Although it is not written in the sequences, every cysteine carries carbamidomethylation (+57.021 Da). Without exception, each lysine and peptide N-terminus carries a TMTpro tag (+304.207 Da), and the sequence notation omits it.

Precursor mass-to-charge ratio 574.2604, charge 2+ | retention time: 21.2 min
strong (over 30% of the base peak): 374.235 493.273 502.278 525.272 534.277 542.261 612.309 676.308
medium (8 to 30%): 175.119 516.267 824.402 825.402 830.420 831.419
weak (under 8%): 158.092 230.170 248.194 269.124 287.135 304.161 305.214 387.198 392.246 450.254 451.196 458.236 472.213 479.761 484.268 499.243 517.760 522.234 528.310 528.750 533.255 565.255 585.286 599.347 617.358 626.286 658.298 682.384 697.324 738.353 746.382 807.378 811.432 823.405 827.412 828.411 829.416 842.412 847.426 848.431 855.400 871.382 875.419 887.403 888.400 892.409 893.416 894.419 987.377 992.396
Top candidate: S(+79.97)PGAM(+15.99)ER
Chance of being right: 0.99
PTMs: phosphorylation on S1 and oxidation on M5
Elemental formula: C37[13C]7H76N11[15N]2O18PS
Calculated mass: 1146.5065 Da
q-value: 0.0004
From protein: Focal adhesion kinase 1 (PTK2, Q05397)
Residues: 29-35
Annotated peaks: 158.09 y1-NH3, 175.12 y1, 287.14 y2-NH3, 304.16 y2, 305.21 cleaved tag, 387.20 y3-CH4SO, 451.20 y3, 458.24 y4-CH4SO, 472.21 b1, 522.23 y4, 525.27 p-H3PO4²⁺, 528.31 b3-H3PO4, 542.26 p-CH4SO²⁺, 565.26 p-H2O²⁺, 599.35 b4-H3PO4, 612.31 y6-CH4SO, 626.29 b3, 658.30 y6-H2O, 676.31 y6, 697.32 b4, 746.38 b5-H3PO4, 875.42 b6-H3PO4

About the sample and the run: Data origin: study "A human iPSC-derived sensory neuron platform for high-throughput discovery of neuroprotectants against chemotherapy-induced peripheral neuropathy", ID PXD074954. The analysed material came from Homo sapiens. Conditions of this sample: run type: fraction series; extract: Fe-NTA phosphopeptide enrichment; fraction: 17. Proteolysis: trypsin. Recorded with HCD fragmentation (instrument: Orbitrap Ascend).